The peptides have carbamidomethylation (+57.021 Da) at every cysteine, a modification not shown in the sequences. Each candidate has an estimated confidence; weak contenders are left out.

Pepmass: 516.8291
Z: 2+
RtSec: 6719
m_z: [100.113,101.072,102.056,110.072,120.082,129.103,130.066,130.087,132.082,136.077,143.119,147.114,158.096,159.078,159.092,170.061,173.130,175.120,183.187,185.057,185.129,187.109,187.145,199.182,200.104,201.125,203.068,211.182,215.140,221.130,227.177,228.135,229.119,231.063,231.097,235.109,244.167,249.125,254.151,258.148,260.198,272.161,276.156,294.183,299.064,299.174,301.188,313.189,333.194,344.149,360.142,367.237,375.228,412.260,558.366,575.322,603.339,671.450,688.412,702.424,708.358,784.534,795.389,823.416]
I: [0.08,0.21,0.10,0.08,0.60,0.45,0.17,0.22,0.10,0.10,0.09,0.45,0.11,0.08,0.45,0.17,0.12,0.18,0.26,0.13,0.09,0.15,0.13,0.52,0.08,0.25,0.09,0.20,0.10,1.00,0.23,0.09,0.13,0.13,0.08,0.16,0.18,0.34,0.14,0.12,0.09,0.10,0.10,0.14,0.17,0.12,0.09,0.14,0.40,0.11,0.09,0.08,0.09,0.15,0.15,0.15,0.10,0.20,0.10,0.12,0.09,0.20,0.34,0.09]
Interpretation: TFILAQVIK (confidence 99%)
PTMs: none | Mass error: +5.5 ppm | Intensity explained: 38% | Protein's organism: Candida albicans | Observed mass: 1031.644 Da | Residues whose order the peaks leave open: T1-F2, Q6-V7
Fragment ions:
  101.072 Imm-Q
  120.082 Imm-F
  129.103 y1-18
  130.087 y1-17
  147.114 y1
  221.130 a2
  244.167 y4^2+
  249.125 b2
  260.198 y2
  299.174 internal AQV
  313.189 internal LAQ
  412.260 internal LAQV
  558.366 y5
  671.450 y6
  784.534 y7

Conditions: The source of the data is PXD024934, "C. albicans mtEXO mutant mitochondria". The material is from Candida albicans. Recorded for this sample: material: isolated mitochondria; extract: FASP trypsin digest. Protein cleavage by trypsin. Tandem mass spectra were obtained on LTQ Orbitrap Elite by means of HCD fragmentation.